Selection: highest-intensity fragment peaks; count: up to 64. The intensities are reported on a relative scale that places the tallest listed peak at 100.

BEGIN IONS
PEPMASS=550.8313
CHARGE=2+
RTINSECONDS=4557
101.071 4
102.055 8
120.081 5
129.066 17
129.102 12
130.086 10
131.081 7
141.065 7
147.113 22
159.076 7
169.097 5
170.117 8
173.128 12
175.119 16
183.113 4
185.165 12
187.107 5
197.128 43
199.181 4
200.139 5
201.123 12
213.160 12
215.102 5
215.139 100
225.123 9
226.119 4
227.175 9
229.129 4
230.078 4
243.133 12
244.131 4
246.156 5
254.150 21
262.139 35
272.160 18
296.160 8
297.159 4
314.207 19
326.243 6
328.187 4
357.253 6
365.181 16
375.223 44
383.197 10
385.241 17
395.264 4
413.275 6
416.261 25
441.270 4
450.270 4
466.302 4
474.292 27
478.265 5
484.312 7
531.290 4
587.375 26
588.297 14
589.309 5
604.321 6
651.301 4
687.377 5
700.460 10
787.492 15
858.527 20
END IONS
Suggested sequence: EIASLLVLDK - 99%
Mods: none | Matched intensity: 68% | Backbone bonds with an ion: 8 of 9 | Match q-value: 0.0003 | Stretches of unproven order: E1-I2
Annotation:
y1 147.113
y2 262.139
y3 375.223
y4 474.292
y5 587.375
y6 700.460
y7 787.492
y8 858.527
b2 243.133
y1-H2O 129.102
y1-NH3 130.086
y2-H2O 244.131
y7-H2O^2+ 385.241
b2-H2O 225.123
b3-H2O 296.160
a1 102.055
a2 215.139
int AS-CO 131.081
int AS-H2O 141.065
int AS 159.076
int SL-CO 173.128
int SL-H2O 183.113
int LV-CO 185.165
int LL-CO 199.181
int SL 201.123
int LV 213.160
int LL 227.175
int IAS-H2O 254.150
int IAS 272.160
int SLL 314.207
int LLV 326.243
int VLD 328.187
int SLLV 413.275
int LVLD 441.270

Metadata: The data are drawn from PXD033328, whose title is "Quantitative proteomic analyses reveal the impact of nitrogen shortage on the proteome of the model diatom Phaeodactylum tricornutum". Sample from Phaeodactylum tricornutum. Experimental condition: strain: Pt1 CCMP2561; material: cells; time: 7 days. The sample was digested using trypsin. Instrument = Q Exactive HF; fragmentation = HCD.